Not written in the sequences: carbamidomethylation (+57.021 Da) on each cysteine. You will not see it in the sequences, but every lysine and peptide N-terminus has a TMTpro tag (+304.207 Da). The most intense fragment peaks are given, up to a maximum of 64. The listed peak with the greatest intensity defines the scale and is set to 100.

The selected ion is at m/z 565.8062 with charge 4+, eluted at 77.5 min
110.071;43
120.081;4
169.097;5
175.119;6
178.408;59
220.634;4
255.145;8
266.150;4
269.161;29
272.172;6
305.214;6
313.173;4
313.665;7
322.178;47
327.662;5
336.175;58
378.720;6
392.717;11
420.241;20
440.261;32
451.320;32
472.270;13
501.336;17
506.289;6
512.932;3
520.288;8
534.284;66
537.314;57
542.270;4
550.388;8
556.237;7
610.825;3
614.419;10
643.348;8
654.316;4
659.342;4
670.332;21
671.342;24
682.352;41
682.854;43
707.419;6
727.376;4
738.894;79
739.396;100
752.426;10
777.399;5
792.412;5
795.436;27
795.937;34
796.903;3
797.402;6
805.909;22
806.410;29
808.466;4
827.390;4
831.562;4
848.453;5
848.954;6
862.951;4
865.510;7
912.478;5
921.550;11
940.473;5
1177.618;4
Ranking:
  DNHLLGTFDLTGIPPAPR and a sodium ion in place of a proton (+21.982 Da), position not fixed by the fragments - 0.90
Protein's organism: Homo sapiens | Neutral mass: 2259.196 Da
Marked peaks:
175.119	y1+
272.172	y2+
440.261	y4+
220.634	y4++
537.314	y5+
269.161	y5++
707.419	y7+
808.466	y8+
921.550	y9+
682.352	y13++
738.894	y14++
795.436	y15++
420.241	b1+
534.284	b2+
671.342	b3+
336.175	b3++
392.717	b4++
670.332	b9++
777.399	b11++
805.909	b12++
255.145	y2-NH3+
520.288	y5-NH3+
912.478	y17-NH3++
654.316	b3-NH3+
327.662	b3-NH3++
796.903	b12-H2O++
797.402	b12-NH3++
506.289	a2+
643.348	a3+
169.097	int PA
266.150	int PPA
110.071	Imm-H
120.081	Imm-F
305.214	whole tag
682.854	y13++ isotope
739.396	y14++ isotope
795.937	y15++ isotope
806.410	b12++ isotope

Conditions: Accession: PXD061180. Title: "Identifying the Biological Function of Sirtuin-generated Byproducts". The sample was sourced from Homo sapiens. Sample conditions: strain: HCT116; material: cell lysate; extract: soluble fraction after 48-58 °C heat gradient; multiplexed treatments: water control, O-acetyl-ADP-ribose, ADP-ribose, nicotinamide, NAD, AMP (1 mM each). Protease used: trypsin. Acquired on Orbitrap Fusion Lumos with HCD.